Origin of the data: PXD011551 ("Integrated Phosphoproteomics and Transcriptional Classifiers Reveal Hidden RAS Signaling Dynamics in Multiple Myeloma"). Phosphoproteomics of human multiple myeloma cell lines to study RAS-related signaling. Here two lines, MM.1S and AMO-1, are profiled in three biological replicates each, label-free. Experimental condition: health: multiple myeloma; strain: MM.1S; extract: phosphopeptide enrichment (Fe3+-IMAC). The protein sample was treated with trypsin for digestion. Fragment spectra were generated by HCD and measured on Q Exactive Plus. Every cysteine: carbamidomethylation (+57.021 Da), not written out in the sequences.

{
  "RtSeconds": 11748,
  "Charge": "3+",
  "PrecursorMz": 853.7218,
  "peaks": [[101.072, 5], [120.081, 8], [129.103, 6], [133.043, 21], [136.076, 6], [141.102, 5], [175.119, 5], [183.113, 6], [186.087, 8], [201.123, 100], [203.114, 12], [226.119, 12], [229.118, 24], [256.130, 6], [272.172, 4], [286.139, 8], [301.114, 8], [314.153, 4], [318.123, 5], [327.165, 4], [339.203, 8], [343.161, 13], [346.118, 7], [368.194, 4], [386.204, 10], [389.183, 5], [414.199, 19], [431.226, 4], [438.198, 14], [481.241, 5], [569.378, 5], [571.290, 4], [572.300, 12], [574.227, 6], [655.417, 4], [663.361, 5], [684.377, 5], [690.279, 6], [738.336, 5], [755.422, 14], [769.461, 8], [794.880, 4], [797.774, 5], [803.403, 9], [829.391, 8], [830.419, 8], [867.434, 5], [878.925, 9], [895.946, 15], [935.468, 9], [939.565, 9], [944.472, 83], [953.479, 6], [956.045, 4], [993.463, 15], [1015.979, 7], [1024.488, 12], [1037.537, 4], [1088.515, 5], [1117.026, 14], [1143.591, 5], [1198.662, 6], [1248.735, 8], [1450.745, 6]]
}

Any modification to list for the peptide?
Yes, it has phosphorylation on S21.

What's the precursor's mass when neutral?
A neutral mass of 2558.144 Da follows from (m/z − 1.00728) × 3.

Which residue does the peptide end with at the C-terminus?
L/I, that is, leucine or isoleucine.

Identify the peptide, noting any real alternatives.
DLGGACPPQDHDMQGLAERIS[+79.9663]VL (0.98)

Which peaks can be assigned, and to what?
* 101.072 = imm Q
* 133.043 = imm C(cam)
* 186.087 = internal-QG
* 201.123 = a2
* 226.119 = internal-PQ
* 229.118 = b2
* 286.139 = b3
* 343.161 = b4
* 346.118 = internal-GGAC
* 386.204 = a5
* 414.199 = b5
* 438.198 = internal-PPQD
* 569.378 = y5-H3PO4
* 574.227 = b6
* 769.461 = y7-H3PO4
* 867.434 = y7
* 895.946 = y16-H3PO4^2+
* 939.565 = y9-H3PO4
* 944.472 = y17-H3PO4^2+
* 993.463 = y17^2+
* 1024.488 = y18-H3PO4^2+
* 1037.537 = y9
* 1088.515 = y20-H3PO4^2+
* 1117.026 = y21-H3PO4^2+
* 1198.662 = y11-H3PO4
* 1450.745 = y13-H3PO4

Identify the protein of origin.
Serine/threonine-protein kinase D2 (PRKD2, Q9BZL6), residues 856 to 878.

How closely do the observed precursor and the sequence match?
m/z (calc) = 853.7171; error = +5.5 ppm.

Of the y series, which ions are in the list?
y7, y9 and y17.

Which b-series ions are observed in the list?
b2, b3, b4, b5 and b6.